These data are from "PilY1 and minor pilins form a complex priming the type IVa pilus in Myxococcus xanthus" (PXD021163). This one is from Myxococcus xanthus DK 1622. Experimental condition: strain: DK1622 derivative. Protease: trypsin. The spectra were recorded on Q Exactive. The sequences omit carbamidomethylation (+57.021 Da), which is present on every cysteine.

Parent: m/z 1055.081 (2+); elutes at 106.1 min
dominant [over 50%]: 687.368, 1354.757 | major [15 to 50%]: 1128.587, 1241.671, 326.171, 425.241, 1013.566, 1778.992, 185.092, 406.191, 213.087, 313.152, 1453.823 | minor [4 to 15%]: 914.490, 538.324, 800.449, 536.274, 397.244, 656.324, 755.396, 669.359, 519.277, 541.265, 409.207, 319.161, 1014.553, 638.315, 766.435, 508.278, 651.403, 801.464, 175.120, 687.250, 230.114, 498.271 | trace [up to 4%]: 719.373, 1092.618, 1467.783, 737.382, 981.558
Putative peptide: TTQPDLVLLDVNIPALSGDK - confident
Elemental formula: C93H157N23O32 | Intensity explained: 88% | Cleavages seen: 12 of 19 | Species: Myxococcus xanthus | Order not fixed by the main ion series: T1-Q3, P4-L6, P14-A15, G18-K20
Labelled peaks: 319.161 = y3 | 406.191 = y4 | 519.277 = y5 | 687.368 = y7 | 800.449 = y8 | 914.490 = y9 | 1013.566 = y10 | 1128.587 = y11 | 1241.671 = y12 | 1354.757 = y13 | 1453.823 = y14 | 1778.992 = y17 | 656.324 = b6 | 755.396 = b7 | 981.558 = b9 | 669.359 = y7-H2O | 185.092 = b2-H2O | 313.152 = b3-H2O | 638.315 = b6-H2O | 737.382 = b7-H2O | 213.087 = internal PD | 230.114 = internal TQ | 326.171 = internal PDL | 425.241 = internal PDLV | 538.324 = internal PDLVL | 541.265 = internal PALSGD | 651.403 = internal PDLVLL